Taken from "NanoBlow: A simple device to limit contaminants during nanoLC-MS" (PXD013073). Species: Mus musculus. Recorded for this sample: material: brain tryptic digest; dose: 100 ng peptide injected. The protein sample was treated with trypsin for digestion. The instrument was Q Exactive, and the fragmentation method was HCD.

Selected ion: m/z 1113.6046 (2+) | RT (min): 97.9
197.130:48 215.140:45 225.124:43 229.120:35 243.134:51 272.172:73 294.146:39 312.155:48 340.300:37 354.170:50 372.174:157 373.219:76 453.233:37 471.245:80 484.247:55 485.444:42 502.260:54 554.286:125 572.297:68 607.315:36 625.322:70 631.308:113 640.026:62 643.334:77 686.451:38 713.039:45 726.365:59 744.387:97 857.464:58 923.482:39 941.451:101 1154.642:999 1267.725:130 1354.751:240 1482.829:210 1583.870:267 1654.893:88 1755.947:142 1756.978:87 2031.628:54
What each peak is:
272.172: y(2)
373.219: y(3)
502.260: y(4)
631.308: y(5)
857.464: y(7)
1154.642: y(10)
1267.725: y(11)
1354.751: y(12)
1583.870: y(14)
1654.893: y(15)
1755.947: y(16)
243.134: b(2)
372.174: b(3)
471.245: b(4)
572.297: b(5)
643.334: b(6)
744.387: b(7)
1482.829: b(14)
484.247: y(4)-H2O
225.124: b(2)-H2O
354.170: b(3)-H2O
453.233: b(4)-H2O
554.286: b(5)-H2O
625.322: b(6)-H2O
726.365: b(7)-H2O
941.451: b(9)-H2O
215.140: a(2)
229.120: int. EV
Best candidate: EIEVTATQSIPSLLLEETPR
Probability: 99%
Other contenders: none
PTMs: none
Error: +7.0 ppm
Share of listed intensity explained: 86%
Bonds covered: 15 of 19
Neutral mass: 2225.195 Da
Order not shown by the fragments: E1-I2, P11-L13, P19-R20